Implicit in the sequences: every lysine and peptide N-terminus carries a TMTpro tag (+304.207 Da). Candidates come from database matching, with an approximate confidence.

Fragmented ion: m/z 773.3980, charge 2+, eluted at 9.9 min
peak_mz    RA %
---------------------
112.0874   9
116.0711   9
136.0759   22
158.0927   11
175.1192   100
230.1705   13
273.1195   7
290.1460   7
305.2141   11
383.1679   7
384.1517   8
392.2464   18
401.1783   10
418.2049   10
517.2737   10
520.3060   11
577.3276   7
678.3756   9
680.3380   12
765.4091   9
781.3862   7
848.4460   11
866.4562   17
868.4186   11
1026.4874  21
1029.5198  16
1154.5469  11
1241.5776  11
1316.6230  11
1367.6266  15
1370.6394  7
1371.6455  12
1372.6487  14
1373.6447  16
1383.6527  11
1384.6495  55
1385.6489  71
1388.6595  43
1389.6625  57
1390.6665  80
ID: SQGTSTYVQDR (99%)
Modifications: only the fixed ones
Monoisotopic mass: 1544.7755 Da
Intensity explained: 45%
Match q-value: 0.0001
Protein match: Cordon-bleu protein-like 1 (Cobll1, Q3UMF0)
Residues: 743-753
Taxon: Mus musculus
Residues the ladder does not order: none
Interpreted peaks: 112.0874 is imm. R-NH3, 136.0759 is imm. Y, 158.0927 is y1-NH3, 175.1192 is y1, 273.1195 is y2-NH3, 290.1460 is y2, 305.2141 is intact tag, 392.2464 is b1, 401.1783 is y3-NH3, 418.2049 is y3, 517.2737 is y4, 520.3060 is b2, 577.3276 is b3, 678.3756 is b4, 680.3380 is y5, 765.4091 is b5, 781.3862 is y6, 848.4460 is b6-H2O, 866.4562 is b6, 868.4186 is y7, 1026.4874 is y9, 1029.5198 is b7, 1154.5469 is y10

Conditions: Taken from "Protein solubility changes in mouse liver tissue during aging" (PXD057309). Sample origin: Mus musculus. Liver fractions run on short gels, in-gel trypsin digestion, TMT 18-plex labelling, pooled, basic pH reverse-phase offline fractionation, nano C18 acidic LC-MS/MS (90 min) in data-dependent HCD mode. The sample: run type: fraction series; material: liver; fraction: 15. The enzyme used for digestion was trypsin. Peptides were fragmented with HCD and the spectra were recorded on Orbitrap Exploris 480.